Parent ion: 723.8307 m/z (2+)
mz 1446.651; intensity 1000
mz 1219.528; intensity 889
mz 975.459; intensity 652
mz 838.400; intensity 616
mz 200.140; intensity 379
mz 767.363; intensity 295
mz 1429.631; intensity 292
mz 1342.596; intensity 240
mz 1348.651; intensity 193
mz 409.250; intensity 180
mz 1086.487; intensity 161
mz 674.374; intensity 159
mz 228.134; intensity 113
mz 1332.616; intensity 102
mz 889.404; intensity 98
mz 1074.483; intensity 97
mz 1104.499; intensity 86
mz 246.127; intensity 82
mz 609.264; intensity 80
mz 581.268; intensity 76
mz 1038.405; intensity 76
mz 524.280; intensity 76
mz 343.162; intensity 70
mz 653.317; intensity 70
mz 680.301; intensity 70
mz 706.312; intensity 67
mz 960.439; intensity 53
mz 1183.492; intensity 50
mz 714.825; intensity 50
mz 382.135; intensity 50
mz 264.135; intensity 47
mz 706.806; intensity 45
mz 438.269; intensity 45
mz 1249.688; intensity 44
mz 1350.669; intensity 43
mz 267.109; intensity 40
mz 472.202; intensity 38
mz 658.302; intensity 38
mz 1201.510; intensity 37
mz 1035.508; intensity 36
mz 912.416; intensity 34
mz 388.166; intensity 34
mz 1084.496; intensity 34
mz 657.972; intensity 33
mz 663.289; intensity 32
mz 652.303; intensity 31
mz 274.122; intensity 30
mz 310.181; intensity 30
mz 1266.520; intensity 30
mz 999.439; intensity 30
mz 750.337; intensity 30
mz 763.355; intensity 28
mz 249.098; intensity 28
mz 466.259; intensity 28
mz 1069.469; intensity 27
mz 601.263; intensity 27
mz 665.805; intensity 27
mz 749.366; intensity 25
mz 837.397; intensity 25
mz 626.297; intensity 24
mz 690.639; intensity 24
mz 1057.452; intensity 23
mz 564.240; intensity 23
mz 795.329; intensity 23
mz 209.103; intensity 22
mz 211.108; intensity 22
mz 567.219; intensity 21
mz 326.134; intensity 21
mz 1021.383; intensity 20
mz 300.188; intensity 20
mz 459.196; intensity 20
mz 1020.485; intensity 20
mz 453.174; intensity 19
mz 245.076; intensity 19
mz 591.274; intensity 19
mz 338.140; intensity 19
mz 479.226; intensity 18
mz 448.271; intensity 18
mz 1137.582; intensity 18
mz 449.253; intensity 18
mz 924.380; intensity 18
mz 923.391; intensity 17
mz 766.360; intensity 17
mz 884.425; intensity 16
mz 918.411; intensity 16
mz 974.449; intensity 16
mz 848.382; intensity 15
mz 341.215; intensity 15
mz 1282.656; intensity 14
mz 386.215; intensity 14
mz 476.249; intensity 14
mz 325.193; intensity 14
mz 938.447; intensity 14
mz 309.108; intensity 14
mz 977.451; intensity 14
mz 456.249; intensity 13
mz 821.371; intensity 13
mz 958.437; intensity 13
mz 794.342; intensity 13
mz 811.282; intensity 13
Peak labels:
y2: 310.18
y3: 409.25
y4: 524.28
y5: 653.32
y6: 767.36
y7: 838.40
y8: 975.46
y9: 1104.50
y10: 1219.53
y11: 1332.62
b2: 228.13
b3: 343.16
b4: 472.20
b5: 609.26
b6: 680.30
b7: 794.34
b8: 923.39
b9: 1038.41
b11: 1266.52
y6-NH3: 750.34
y7-NH3: 821.37
y8-NH3: 958.44
y8-H2O^2: 479.23
y9-H2O: 1086.49
y10-H2O: 1201.51
y10-H2O^2: 601.26
y11-NH3^2: 658.30
b2-NH3: 211.11
b3-NH3: 326.13
b9-NH3: 1021.38
a2: 200.14
a5: 581.27
a6: 652.30
precursor-H2O^2: 714.83
precursor: 1446.65
int(HA): 209.10
int(DE): 245.08
int(EH-H2O): 249.10
int(EH): 267.11
int(DEH): 382.14
int(DEHA): 453.17
Top hit: NIDEHANEDVER(+6), very strong
Precursor mass error: -0.7 ppm | Matched intensity: 69% | Bonds covered: 11 of 11 | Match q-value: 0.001 | Protein match: Ras-related protein Rab-10 (RAB10, P61026) | Measured neutral mass: 1445.647 Da | Residues whose order the peaks leave open: none

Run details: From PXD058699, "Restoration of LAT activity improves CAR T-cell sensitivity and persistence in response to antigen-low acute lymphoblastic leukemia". Taxon: Homo sapiens. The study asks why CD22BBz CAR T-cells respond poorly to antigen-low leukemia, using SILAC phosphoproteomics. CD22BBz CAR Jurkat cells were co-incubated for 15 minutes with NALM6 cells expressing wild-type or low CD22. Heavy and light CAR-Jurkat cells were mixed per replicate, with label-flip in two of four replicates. Digest: trypsin. MS instrument: Q Exactive HF-X. Where isotope peaks gave a fragment's charge, it was converted to its singly charged m/z.